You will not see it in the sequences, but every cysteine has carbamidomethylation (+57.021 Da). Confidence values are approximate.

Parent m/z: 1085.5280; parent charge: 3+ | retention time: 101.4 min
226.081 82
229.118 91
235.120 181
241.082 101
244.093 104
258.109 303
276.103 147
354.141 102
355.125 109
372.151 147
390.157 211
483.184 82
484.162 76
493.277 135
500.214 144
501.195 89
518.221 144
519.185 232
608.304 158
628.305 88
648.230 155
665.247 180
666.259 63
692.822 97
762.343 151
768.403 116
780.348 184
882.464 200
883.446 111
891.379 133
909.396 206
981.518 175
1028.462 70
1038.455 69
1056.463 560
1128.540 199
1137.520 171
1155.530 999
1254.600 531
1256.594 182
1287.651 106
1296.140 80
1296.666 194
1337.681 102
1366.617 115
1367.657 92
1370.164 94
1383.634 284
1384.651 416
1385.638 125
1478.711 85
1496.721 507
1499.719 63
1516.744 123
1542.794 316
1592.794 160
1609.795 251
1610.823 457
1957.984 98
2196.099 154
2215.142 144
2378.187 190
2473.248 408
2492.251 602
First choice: ELLHDGDEFVVEILPHIGSLYNVM(ox)QNEQ
Confidence: good, 90%
Modifications: oxidation on M24; Calculated monoisotopic mass: 3253.5601 Da; Explained intensity: 58%; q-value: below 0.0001; Source protein: Fumarylacetoacetase-like C-terminal domain-containing protein (SMACR_01852, A0A8S9A0D3); Taxon: Sordaria macrospora; Measured neutral mass: 3253.562 Da
Ions assigned:
226.081 NE-H2O internal
229.118 VE internal
235.120 PH internal
244.093 NE internal
258.109 y2-H2O
276.103 M(ox)Q internal
372.151 y3-H2O
390.157 y3
493.277 b4
500.214 y4-H2O
501.195 y4-NH3
518.221 y4
519.185 M(ox)QNE internal
608.304 b5
648.230 y5-NH3
665.247 y5
762.343 b7-H2O
780.348 b7
891.379 b8-H2O
909.396 b8
1028.462 a9
1038.455 b9-H2O
1056.463 b9
1137.520 b10-H2O
1155.530 b10
1254.600 b11
1383.634 b12
1478.711 b13-H2O
1496.721 b13
1609.795 b14
2196.099 b20-H2O
2473.248 b22-H2O

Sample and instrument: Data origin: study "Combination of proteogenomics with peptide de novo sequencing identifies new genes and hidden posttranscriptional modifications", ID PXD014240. Species sampled: Sordaria macrospora. Experimental condition: strain: R19027 (wild type); genotype: wild type; genome: PRJNA391581; material: mycelium; time: 7 days; medium: BMM liquid medium; method: trypsin digestion, pH 8. The enzyme used for digestion was trypsin.